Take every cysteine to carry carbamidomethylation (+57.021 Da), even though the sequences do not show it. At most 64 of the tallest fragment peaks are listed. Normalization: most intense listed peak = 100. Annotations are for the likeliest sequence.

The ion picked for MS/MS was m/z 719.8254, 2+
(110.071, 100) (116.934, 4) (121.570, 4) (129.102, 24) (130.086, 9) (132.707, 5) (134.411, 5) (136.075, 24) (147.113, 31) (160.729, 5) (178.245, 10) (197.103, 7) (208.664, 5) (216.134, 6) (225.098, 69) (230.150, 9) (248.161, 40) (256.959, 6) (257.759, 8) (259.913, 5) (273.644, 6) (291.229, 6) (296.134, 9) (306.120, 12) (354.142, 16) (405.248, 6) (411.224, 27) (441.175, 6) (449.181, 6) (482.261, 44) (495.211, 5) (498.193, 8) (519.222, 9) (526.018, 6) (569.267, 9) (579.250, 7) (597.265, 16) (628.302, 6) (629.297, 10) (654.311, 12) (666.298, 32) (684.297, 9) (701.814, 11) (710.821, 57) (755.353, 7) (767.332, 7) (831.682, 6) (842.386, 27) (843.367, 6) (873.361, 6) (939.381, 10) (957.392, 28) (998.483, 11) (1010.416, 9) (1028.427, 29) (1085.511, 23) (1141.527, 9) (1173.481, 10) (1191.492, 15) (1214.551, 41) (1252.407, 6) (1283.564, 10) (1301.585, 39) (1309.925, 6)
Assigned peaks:
147.113 → y1+
248.161 → y2+
411.224 → y3+
482.261 → y4+
654.311 → y6+
755.353 → y7+
842.386 → y8+
998.483 → y10+
1085.511 → y11+
1214.551 → y12+
1301.585 → y13+
225.098 → b2+
354.142 → b3+
441.175 → b4+
498.193 → b5+
597.265 → b6+
684.297 → b7+
957.392 → b10+
1028.427 → b11+
1191.492 → b12+
129.102 → y1-H2O+
130.086 → y1-NH3+
230.150 → y2-H2O+
1283.564 → y13-H2O+
579.250 → b6-H2O+
767.332 → b8-H2O+
939.381 → b10-H2O+
1010.416 → b11-H2O+
1173.481 → b12-H2O+
197.103 → a2+
569.267 → a6+
710.821 → p-H2O++
110.071 → Imm-H
136.075 → Imm-Y
Possible peptides:
1. HSESGVSTGN[+0.9840]AYTK, confident
Modifications: deamidation on N10
Share of listed intensity explained: 78%
Bond coverage: 12 of 13
From protein: Por secretion system protein (CUB97_06895, A0A2M8M9V8)
Observed mass: 1437.636 Da

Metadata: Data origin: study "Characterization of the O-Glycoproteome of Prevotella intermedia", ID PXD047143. Source species: Prevotella intermedia ATCC 25611 = DSM 20706. The sample: strain: ATCC 25611. Protease used: trypsin. The mass spectrometer used for acquisition was Orbitrap Fusion Lumos.